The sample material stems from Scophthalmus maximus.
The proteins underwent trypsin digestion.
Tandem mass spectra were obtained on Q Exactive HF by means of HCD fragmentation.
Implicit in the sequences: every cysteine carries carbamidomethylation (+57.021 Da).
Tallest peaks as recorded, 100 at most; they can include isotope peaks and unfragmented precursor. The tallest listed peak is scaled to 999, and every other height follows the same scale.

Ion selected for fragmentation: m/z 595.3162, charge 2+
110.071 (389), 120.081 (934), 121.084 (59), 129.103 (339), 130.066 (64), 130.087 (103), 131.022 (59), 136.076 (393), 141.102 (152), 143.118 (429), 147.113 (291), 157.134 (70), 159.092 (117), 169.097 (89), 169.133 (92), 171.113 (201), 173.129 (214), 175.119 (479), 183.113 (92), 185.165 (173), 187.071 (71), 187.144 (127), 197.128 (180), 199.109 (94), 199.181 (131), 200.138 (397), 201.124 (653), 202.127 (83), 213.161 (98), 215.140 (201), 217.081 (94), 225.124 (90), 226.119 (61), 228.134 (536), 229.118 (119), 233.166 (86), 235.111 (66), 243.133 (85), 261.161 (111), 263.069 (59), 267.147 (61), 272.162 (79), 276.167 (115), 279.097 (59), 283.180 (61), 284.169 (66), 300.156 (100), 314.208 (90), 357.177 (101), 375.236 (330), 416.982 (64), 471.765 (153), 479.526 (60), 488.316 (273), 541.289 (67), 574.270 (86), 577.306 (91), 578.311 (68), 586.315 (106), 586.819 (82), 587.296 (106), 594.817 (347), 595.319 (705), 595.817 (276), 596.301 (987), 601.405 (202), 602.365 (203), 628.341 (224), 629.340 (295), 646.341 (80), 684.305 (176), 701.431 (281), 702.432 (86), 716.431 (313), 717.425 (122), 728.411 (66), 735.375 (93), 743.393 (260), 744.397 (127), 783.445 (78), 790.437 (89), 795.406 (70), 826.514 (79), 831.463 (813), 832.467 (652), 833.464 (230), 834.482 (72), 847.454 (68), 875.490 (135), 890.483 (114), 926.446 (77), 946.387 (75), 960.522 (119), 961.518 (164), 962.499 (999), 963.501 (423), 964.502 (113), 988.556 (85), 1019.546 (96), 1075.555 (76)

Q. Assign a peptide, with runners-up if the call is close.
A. GGIMDDLIVTR, secure

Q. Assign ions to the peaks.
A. y1 175.119, y2 276.167, y3 375.236, y4 488.316, y5 601.405, y6 716.431, y7 831.463, y8 962.499, b3 228.134, b7-H2O 684.305, a3 200.138, p-H2O++ 586.315, p++ 595.319, int. IVT 314.208, p-H2O++ M+1 586.819, p++ M+1 595.817, y8 M+1 963.501, y8 M+2 964.502
Probably co-isolated: DLQMVNISLR/2 at m/z 594.82, with b2 229.118, b3 357.177, y5 602.365, y6 701.431, y7 832.467